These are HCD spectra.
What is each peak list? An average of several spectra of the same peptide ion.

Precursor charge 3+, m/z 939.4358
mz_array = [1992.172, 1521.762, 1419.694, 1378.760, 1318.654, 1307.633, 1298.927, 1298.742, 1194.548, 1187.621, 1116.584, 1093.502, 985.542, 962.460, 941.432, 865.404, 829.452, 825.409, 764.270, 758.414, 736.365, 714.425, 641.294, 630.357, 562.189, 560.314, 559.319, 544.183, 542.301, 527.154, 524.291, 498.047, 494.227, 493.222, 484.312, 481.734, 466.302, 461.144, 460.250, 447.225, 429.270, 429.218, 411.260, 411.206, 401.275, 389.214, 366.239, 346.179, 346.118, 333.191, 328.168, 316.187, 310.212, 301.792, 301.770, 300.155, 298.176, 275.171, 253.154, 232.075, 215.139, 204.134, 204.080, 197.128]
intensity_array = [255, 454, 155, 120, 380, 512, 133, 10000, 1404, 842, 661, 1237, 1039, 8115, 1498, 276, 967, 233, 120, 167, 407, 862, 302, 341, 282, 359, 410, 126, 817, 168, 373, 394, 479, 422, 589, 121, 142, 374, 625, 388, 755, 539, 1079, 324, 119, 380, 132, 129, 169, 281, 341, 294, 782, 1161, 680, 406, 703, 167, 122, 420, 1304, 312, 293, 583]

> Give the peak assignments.
204.134 (y2), 275.171 (y3), 389.214 (y4), 460.250 (y5), 559.319 (y6), 630.357 (y7), 758.414 (y8), 829.452 (y9), 985.542 (y11), 1116.584 (y12), 1187.621 (y13), 1318.654 (y14)

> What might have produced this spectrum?
1) NPNIKAIY[Phospho]CANDTMAMGVAQAVANAGK - probable

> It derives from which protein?
D-allose-binding periplasmic protein (alsB, P39265), residues 214 to 240.